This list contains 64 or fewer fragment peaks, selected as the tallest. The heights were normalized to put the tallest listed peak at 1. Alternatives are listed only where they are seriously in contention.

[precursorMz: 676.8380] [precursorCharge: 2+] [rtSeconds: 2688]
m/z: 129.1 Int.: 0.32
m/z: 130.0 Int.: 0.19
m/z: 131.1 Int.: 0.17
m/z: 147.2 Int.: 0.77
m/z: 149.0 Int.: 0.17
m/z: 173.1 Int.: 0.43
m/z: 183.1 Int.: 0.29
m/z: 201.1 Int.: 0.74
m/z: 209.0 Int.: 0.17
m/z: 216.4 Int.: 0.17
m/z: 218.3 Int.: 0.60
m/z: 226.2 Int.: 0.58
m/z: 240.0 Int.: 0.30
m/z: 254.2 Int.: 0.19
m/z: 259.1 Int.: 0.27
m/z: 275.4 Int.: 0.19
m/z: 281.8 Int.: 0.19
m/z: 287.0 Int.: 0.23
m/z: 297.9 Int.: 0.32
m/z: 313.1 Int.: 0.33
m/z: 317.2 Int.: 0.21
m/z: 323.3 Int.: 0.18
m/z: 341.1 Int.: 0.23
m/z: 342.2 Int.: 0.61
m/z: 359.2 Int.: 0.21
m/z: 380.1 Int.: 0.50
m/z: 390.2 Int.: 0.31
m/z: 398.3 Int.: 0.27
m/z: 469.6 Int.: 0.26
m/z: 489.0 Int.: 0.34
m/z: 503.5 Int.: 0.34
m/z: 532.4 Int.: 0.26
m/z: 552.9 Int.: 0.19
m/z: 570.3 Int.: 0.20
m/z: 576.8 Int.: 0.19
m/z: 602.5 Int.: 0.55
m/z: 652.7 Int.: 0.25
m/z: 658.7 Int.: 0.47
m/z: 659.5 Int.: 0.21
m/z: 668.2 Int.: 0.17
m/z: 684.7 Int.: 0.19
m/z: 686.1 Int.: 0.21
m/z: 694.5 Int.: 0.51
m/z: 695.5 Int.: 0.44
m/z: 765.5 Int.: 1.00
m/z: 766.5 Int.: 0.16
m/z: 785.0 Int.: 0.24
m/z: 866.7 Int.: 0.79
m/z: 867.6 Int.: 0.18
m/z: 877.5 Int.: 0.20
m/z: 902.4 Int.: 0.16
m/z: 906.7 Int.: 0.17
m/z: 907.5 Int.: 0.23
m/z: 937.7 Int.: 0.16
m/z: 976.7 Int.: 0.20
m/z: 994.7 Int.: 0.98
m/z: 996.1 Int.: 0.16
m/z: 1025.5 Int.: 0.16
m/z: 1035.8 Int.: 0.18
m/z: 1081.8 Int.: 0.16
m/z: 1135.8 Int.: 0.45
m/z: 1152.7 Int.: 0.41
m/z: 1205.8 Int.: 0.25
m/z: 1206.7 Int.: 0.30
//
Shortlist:
1. EAASGATYVLDGAK	firm
PTMs: none
Precursor error: -0.4 ppm
Cleavages seen: 12 of 13
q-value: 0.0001
Source protein: tRNA (cytidine/uridine-2'-O-)-methyltransferase TrmJ (trmJ, A0A2N9APA4)
Location: 48-61
Protein's organism: Methylorubrum extorquens
Observed mass: 1351.661 Da
What each peak is: y1 (147.2) | a2 (173.1) | b2-H2O (183.1) | b2 (201.1) | y2 (218.3) | b3-H2O (254.2) | y3 (275.4) | b4-H2O (341.1) | b4 (359.2) | y4 (390.2) | b5-H2O (398.3) | y9++ or b6-H2O (469.6) | y5 (503.5) | b7-H2O (570.3) | y6 (602.5) | parent-H2O++ (668.2) | y7 (765.5) | y7 M+1 (766.5) | y8 (866.7) | y8 M+1 (867.6) | y9 (937.7) | y10-H2O (976.7) | y10 (994.7) | y11 (1081.8) | b12 (1135.8) | y12 (1152.7) | y13-H2O (1205.8) | b13 (1206.7)

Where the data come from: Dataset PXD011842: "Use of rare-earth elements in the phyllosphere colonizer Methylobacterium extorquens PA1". Sample: Methylorubrum extorquens PA1. Recorded for this sample: strain: PA1; material: bacterial cells. Digested with trypsin. Fragmentation by HCD; spectra measured on Orbitrap Fusion. MS2 resolution: low (0.5 m/z tolerance).